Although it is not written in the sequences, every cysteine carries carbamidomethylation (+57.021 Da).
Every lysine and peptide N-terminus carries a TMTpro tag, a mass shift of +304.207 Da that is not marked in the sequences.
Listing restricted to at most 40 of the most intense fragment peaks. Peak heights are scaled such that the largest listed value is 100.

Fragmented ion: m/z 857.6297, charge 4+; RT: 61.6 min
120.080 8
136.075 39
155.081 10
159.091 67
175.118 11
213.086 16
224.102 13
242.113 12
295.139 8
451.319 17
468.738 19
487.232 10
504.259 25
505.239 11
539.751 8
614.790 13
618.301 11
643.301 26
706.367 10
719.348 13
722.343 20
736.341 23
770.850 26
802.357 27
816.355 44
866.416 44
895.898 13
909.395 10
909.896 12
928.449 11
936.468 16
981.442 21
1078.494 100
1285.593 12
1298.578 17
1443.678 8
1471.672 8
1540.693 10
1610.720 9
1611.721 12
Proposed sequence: TRDGSDYEGWCWPGSAGYPDFTNPTMR [0.99]
Mods: only the fixed ones; Elemental formula: C144[13C]7H212N38[15N]2O48S2; Calculated monoisotopic mass: 3426.4995 Da; Share of listed intensity explained: 81%; Bond coverage: 14 of 26; From protein: Neutral alpha-glucosidase AB (GANAB, Q14697); Taxon: Homo sapiens; Neutral mass: 3426.490 Da; Residues whose order the peaks leave open: T1-D6, Y7-E8, P13-A16, G17-Y18, P24-M26
Assignments: 120.080 [F immonium]; 136.075 [Y immonium]; 155.081 [PG internal]; 159.091 [W immonium]; 175.118 [y1]; 213.086 [PD internal]; 224.102 [PGS-H2O internal]; 242.113 [PGS internal]; 468.738 [b6^2]; 487.232 [y4-NH3]; 504.259 [y4]; 539.751 [y9^2]; 614.790 [b8^2]; 618.301 [y5]; 643.301 [b9^2]; 719.348 [y6]; 736.341 [b10^2]; 816.355 [b11^2]; 866.416 [y7]; 909.395 [b12^2]; 909.896 [b12^2 13C]; 936.468 [b6]; 981.442 [y8]; 1078.494 [y9]; 1285.593 [b9]; 1298.578 [y11]; 1443.678 [a10]; 1471.672 [b10]; 1610.720 [y15]; 1611.721 [y15 13C]

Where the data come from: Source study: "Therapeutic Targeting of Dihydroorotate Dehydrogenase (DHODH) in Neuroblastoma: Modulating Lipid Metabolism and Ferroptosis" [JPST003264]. Species of origin: Homo sapiens. The study tests whether the multi-kinase inhibitor Regorafenib acts through DHODH inhibition in neuroblastoma. Proteomes of SK-N-BE(2)C cells treated with Regorafenib or DMSO were compared with DHODH shRNA knockdown and LacZ control cells, three biological replicates each. All samples were multiplexed in one TMTpro 18-plex set and fractionated. The sample: strain: SK-N-BE(2)C; material: cells; medium: DMEM with 10% fetal bovine serum; mixed conditions: Regorafenib vs DMSO vehicle, DHODH shRNA knockdown vs LacZ control; fraction: fraction 7. Digestion: trypsin. The instrument in this experiment was Orbitrap Fusion Lumos; ions were fragmented by HCD.